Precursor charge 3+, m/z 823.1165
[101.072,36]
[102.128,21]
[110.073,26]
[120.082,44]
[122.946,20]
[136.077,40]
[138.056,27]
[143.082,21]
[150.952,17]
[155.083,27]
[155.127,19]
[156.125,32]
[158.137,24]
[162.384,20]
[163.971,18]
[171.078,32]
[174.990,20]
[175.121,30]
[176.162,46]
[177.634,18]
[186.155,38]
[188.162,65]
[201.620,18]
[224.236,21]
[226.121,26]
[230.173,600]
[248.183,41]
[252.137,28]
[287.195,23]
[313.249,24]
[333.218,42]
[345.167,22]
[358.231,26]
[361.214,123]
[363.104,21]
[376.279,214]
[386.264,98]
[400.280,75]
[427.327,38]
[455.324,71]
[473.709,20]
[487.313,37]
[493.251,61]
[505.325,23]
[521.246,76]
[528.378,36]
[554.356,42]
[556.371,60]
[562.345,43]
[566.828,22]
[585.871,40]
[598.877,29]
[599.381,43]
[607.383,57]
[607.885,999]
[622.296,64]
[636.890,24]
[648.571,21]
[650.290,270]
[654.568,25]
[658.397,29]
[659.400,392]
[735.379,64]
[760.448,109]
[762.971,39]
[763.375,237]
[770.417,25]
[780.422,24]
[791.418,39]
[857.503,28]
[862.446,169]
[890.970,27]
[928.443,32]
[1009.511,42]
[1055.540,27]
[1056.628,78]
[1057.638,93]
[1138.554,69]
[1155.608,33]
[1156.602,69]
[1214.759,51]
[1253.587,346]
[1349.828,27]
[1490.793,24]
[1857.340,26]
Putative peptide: (tmt)-MC(cam)EIVFEDPK(tmt)TPGEK(tmt)
Chance of being right: 0.99
PTMs: a TMT 6/10/11-plex tag on the N-terminus, carbamidomethylation on C2, a TMT 6/10/11-plex tag on K10 and a TMT 6/10/11-plex tag on K15
Theoretical neutral mass: 2466.3107 Da
Mass error: +6.9 ppm
Share of listed intensity explained: 70%
Backbone bonds with an ion: 13 of 14
Neutral mass: 2466.328 Da
Residues the ladder does not order: P9-K10
Interpreted peaks: immonium F = 120.082; int(PG) = 155.083; intact tag = 230.173; a1 = 333.218; b1 = 361.214; y1 = 376.279; int(PK(tmt)-CO) = 427.327; int(PK(tmt)) = 455.324; y2-H2O = 487.313; a2 = 493.251; y2 = 505.325; b2 = 521.246; int(PK(tmt)T) = 556.371; y3 = 562.345; y7-H2O 2+ = 598.877; y7-H2O 2+ iso1 = 599.381; y7 2+ = 607.885; a3 = 622.296; b3 = 650.290; y4 = 659.400; a4 = 735.379; y5 = 760.448; b4 = 763.375; b5 = 862.446; b6 = 1009.511; b7 = 1138.554; y7 = 1214.759; b8 = 1253.587

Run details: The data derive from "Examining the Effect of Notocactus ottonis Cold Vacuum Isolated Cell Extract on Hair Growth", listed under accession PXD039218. Skin proteins extracted, FASP trypsin digestion, TMT 10-plex labelling, basic pH reversed-phase stage-tip fractionation into 12 fractions, LC-MS/MS on Q Exactive. Experimental condition: organism: Mus musculus; material: skin; treatment: vehicle (propylene glycol, ethanol, water); time: 1 week; fraction: 4. Digestion: trypsin. Spectra were acquired by HCD fragmentation; the instrument was Q Exactive.